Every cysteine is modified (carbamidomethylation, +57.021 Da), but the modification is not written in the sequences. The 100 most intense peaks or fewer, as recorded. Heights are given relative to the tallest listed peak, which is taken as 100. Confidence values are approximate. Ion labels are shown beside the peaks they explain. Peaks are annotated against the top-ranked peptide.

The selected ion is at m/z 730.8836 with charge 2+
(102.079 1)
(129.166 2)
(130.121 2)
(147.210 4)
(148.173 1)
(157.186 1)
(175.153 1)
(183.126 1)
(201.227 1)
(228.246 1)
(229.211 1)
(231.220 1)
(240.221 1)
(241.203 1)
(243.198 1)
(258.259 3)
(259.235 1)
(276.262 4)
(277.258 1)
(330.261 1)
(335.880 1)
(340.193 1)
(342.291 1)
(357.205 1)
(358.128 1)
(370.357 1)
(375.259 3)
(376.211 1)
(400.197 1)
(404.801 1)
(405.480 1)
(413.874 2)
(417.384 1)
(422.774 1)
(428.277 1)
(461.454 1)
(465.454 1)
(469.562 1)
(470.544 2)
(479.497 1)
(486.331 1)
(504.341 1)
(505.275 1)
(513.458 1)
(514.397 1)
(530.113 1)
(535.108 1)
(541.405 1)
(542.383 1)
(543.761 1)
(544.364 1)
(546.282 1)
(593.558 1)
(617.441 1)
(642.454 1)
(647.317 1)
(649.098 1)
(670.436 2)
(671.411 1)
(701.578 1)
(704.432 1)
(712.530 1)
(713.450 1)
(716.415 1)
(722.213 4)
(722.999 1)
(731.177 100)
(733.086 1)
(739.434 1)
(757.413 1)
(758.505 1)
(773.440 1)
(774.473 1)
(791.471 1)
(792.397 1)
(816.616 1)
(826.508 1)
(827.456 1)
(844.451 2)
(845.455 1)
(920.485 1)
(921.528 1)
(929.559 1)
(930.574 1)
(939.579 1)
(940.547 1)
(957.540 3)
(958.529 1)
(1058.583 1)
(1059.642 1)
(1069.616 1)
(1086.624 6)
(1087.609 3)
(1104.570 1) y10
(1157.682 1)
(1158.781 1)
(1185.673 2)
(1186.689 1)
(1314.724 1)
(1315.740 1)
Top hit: RAEAIESSLEVEK
Confidence: 0.60
Next best: something else (0.40)

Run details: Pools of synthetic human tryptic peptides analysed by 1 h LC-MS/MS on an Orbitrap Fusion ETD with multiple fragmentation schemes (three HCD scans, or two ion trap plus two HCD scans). Experimental condition: run type: standard. For these spectra the fragmentation method was HCD. The peptides are synthetic standards.